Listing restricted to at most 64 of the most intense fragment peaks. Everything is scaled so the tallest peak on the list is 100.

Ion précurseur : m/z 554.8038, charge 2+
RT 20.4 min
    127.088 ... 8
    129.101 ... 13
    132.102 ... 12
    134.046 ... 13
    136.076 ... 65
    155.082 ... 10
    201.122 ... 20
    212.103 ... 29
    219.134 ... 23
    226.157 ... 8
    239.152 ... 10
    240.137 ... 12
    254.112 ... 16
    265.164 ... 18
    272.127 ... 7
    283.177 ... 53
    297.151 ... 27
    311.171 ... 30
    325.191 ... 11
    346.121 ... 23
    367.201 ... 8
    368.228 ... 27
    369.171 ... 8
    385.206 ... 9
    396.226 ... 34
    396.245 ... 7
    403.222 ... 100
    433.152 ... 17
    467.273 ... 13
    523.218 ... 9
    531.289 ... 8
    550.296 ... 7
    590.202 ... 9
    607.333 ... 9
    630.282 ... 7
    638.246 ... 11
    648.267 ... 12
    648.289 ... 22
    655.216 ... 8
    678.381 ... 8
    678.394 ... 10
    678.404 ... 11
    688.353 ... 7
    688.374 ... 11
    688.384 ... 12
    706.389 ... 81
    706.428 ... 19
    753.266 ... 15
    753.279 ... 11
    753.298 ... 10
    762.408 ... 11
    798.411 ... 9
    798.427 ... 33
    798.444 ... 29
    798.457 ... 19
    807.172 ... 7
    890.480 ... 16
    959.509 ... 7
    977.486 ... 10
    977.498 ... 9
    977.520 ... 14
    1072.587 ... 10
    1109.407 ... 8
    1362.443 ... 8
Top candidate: GPGVPAAGVPSSL 99%
Calculated mass: 1107.5924 Da
Error: +0.6 ppm
Cleavages seen: 7 of 12
Source protein: Arf-GAP domain and FG repeat-containing protein 2 (AGFG2, O95081)
Location: 322-334
Taxon: Homo sapiens
Assigned peaks: a2 (127.088); y1 (132.102); b2 (155.082); y2-H2O (201.122); b3 (212.103); y2 (219.134); a4 (283.177); b4 (311.171); y4-H2O (385.206); PAAGV internal (396.226); y4 (403.222); b7 (550.296); a9 (678.394); b9-H2O (688.374); b9 (706.389); y9 (798.444); b11 (890.480); b12-H2O (959.509); b12 (977.498)

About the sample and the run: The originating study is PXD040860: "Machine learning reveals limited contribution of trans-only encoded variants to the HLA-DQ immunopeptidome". The sample material stems from Homo sapiens. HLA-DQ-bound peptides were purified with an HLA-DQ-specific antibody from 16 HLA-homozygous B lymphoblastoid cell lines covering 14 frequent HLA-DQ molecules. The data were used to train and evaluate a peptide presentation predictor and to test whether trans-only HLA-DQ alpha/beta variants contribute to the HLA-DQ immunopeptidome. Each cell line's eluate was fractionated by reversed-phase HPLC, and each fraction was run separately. Sample conditions: run type: fraction series; strain: IHW09090; material: HLA-homozygous B lymphoblastoid cells; medium: RPMI with 15% fetal bovine serum and sodium pyruvate; extract: HLA-DQ-bound peptides (SPVL3 antibody affinity eluate); fraction: RP-HPLC fraction 20. Take into account that no protease digestion was applied to these peptides. Instrument: TripleTOF 5600.